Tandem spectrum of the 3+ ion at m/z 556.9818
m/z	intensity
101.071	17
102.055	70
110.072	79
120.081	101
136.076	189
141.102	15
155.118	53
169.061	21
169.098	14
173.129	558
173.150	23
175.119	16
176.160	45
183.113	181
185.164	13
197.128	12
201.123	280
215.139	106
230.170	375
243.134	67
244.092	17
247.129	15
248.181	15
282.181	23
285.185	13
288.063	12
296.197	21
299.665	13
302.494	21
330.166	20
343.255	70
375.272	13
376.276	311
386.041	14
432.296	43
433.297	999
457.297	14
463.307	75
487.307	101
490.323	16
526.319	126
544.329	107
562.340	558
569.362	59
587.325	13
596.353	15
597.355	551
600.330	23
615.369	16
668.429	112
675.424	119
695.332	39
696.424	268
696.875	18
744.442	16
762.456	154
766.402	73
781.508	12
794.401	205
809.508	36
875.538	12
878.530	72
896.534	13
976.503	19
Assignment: (tmt)-LGGS(ph)AVISLEGK(tmt)
Assignment confidence: 99%
Modified residues: a TMT 6/10/11-plex tag on the N-terminus, phosphorylation on S4 and a TMT 6/10/11-plex tag on K12 | Chemical formula: C65[13C]8H128N15[15N]2O24P | Monoisotopic mass: 1667.9265 Da | Bonds covered: 9 of 11 | Protein match: Cofilin-1 (CFL1, P23528) | Organism: Homo sapiens
Peak assignments: 102.055 Imm-E, 173.129 internal-IS-CO, 183.113 internal-IS-H2O, 201.123 internal-IS, 215.139 internal-LE-CO, 230.170 intact tag, 243.134 internal-LE, 330.166 internal-SLE, 343.255 b1, 376.276 y1, 433.297 y2, 457.297 b3, 526.319 b4-H3PO4, 544.329 y3-H2O, 562.340 y3, 597.355 b5-H3PO4, 675.424 y4, 695.332 b5, 696.424 b6-H3PO4, 744.442 y5-H2O, 762.456 y5, 766.402 a6, 794.401 b6, 809.508 b7-H3PO4, 875.538 y6, 896.534 b8-H3PO4, 976.503 b8-H2O

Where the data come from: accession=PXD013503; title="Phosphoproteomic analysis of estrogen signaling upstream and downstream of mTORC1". Species: Homo sapiens. Experimental condition: strain: MCF-7; material: cells; mixed conditions: estrogen; estrogen plus rapamycin. Instrument | Q Exactive.